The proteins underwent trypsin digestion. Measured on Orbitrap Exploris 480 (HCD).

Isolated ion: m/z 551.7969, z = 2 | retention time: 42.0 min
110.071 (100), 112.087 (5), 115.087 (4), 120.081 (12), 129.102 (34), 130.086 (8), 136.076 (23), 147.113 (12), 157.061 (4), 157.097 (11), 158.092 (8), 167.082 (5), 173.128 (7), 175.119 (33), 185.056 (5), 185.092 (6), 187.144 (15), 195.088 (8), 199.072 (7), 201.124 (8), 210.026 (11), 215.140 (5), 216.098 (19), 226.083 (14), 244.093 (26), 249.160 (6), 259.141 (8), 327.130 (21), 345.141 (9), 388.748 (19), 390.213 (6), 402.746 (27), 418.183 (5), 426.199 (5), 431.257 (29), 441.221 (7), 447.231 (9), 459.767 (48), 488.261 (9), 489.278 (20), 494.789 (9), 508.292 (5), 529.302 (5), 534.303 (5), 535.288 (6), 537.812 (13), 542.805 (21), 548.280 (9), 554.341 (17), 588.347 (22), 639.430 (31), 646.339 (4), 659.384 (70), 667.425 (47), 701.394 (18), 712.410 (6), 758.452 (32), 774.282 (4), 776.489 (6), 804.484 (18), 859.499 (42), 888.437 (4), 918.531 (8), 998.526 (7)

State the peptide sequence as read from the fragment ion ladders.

At charge 2+, a precursor m/z of 551.7969 gives a neutral mass of 1101.579 Da.

y series, reading in from the C-terminus, initial value water plus a proton (19.018):
y1 175.119: +156.101 = R
y3 390.213: +215.094 = a gap consistent with N + T, or Q + S
y4 489.278: +99.065 = V
y5 588.347: +99.069 = V
y6 659.384: +71.037 = A
y7 758.452: +99.068 = V
y8 859.499: +101.047 = T
Between the last y ion and the whole peptide (MH+): 243.09 = a gap consistent with D + Q, or E + N, or G + W

The b series is read from the N-terminus and starts from a proton (1.007):
b2 244.093: +243.086 = a gap consistent with D + Q, or E + N, or G + W
b3 345.141: +101.048 = T

Together the steps give <gap 243.086>TVAVV<gap 215.094>R, with each open stretch written as its mass.

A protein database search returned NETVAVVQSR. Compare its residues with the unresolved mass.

243.086 Da is NE, whose residues add up to 243.086.
215.094 Da is QS, whose residues add up to 215.091.
Total: 1101.578 Da calculated, 1101.579 Da from the precursor.

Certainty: 99%
Peak annotations: {"112.087": "imm R-NH3", "158.092": "y1-NH3", "175.119": "y1", "216.098": "a2", "226.083": "b2-H2O", "244.093": "b2", "327.130": "b3-H2O", "345.141": "b3", "390.213": "y3", "426.199": "b4-H2O", "489.278": "y4", "588.347": "y5", "659.384": "y6", "758.452": "y7", "859.499": "y8"}